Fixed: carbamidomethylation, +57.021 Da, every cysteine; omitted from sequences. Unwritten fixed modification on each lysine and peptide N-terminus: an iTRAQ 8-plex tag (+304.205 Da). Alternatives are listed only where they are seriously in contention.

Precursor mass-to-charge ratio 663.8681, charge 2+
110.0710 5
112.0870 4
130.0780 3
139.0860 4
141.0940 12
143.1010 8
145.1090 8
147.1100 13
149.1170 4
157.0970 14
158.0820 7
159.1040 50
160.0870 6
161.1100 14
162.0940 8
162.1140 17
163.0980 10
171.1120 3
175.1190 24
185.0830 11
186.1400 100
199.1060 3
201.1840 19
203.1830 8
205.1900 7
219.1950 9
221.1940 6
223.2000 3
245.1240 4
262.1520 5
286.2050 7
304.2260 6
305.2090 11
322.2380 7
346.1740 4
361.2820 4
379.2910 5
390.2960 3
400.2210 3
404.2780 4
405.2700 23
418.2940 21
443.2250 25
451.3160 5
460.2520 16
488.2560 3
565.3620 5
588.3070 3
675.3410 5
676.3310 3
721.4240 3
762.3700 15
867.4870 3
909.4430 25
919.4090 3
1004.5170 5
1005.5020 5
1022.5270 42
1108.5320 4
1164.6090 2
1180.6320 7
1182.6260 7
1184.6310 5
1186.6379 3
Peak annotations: 112.0870 imm R-17, 175.1190 y1, 245.1240 y2-17, 262.1520 y2, 346.1740 y3-17, 390.2960 a1, 418.2940 b1, 443.2250 y4-17, 460.2520 y4, 565.3620 b2, 588.3070 y5, 675.3410 y6, 721.4240 b4-18, 762.3700 y7, 867.4870 b5, 909.4430 y8
Proposed peptide: LFSSQPTSR - very strong
Modified residues: only the fixed ones
Chemical formula: C51[13C]7H95N16[15N]O18
Source protein: ABC transporter domain-containing protein (PTTT1_LOCUS23513, A0A8J9T3L7)

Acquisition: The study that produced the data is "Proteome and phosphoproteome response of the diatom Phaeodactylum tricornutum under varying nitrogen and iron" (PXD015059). Sampled organism(s): Phaeodactylum tricornutum. Proteolytic enzyme: trypsin. The experiment used LTQ Orbitrap Velos as its mass spectrometer.